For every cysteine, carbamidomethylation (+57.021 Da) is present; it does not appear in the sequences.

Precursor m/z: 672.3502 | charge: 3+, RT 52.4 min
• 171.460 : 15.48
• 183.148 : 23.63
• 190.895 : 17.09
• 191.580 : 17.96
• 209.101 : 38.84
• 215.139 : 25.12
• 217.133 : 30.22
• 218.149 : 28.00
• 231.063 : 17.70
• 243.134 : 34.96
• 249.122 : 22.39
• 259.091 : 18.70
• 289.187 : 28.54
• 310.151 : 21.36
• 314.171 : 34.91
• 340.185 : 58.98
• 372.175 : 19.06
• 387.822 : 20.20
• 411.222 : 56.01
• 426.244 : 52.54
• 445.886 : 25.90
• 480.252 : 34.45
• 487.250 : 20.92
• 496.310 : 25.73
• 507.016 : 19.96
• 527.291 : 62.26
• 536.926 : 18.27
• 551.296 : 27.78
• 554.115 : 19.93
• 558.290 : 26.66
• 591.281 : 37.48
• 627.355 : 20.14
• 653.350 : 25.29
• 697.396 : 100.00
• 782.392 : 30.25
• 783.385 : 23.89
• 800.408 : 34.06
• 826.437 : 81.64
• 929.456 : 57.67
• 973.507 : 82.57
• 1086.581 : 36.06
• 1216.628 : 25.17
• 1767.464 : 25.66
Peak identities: 209.101 (HA internal); 215.139 (IT internal); 217.133 (a2+); 218.149 (y2+); 243.134 (LE internal); 259.091 (EE internal); 289.187 (y3+); 310.151 (THA internal); 314.171 (LEA internal); 340.185 (PLE internal); 372.175 (LEE internal); 411.222 (PLEA internal); 426.244 (y4+); 487.250 (b4+); 527.291 (y5+); 558.290 (b5+); 653.350 (PLEALE internal); 697.396 (y7+); 800.408 (b7+); 826.437 (y8+); 929.456 (b8+); 973.507 (y9+); 1086.581 (y10+)
Top hit: FPLEALEELFEGITHAAK (very high, 99%)
Elemental formula: C94H143N21O28 | Calculated monoisotopic mass: 2014.0411 Da | Matched intensity: 68% | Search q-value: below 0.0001

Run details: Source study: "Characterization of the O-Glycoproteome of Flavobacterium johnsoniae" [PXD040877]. The biological material was derived from Flavobacterium johnsoniae UW101. Sample details: strain: UW101; material: soluble fraction; extract: SDS-PAGE gel bands, trypsin digest. Protease: trypsin. Measured on Orbitrap Fusion Lumos.